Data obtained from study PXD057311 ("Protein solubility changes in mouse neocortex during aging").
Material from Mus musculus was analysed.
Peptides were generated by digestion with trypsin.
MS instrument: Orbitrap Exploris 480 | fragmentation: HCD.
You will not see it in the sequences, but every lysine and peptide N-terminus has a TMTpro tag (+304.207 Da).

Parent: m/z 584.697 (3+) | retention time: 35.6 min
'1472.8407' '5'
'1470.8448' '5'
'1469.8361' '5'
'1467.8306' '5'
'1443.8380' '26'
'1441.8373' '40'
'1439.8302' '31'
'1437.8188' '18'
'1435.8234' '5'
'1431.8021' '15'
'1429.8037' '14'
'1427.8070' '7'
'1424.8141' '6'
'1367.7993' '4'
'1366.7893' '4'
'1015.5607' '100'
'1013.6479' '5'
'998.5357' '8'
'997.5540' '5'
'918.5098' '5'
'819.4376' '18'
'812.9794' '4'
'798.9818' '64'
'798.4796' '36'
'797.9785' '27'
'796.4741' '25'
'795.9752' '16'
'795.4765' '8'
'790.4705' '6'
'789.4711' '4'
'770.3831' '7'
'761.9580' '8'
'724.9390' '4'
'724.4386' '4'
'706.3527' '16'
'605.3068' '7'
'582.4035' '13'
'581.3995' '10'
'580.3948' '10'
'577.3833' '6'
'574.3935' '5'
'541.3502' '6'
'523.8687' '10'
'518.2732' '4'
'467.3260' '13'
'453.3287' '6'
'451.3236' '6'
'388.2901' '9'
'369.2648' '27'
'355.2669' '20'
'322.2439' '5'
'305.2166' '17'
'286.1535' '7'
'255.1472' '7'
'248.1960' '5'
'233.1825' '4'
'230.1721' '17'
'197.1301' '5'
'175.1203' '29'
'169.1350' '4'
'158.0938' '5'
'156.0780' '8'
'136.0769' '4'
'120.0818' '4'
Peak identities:
- 158.0938: y1-NH3
- 175.1203: y1
- 286.1535: y2-NH3
- 305.2166: tag ion
- 369.2648: b1(2+)
- 467.3260: b3(2+)
- 518.2732: y4
- 523.8687: b4(2+)
- 574.3935: b5(2+)
- 605.3068: y5
- 706.3527: y6
- 819.4376: y7
- 918.5098: y8
- 997.5540: y9-H2O
- 998.5357: y9-NH3
- 1015.5607: y9
Peptide candidates:
* KPVLTSSQQR, probability 99%
Molecular formula: C64[13C]14H136N18[15N]4O22
Monoisotopic mass: 1751.0551 Da
Share of listed intensity explained: 33%
Cleavages seen: 7 of 9
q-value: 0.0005
Taxon: Mus musculus
Order not shown by the fragments: S7-Q9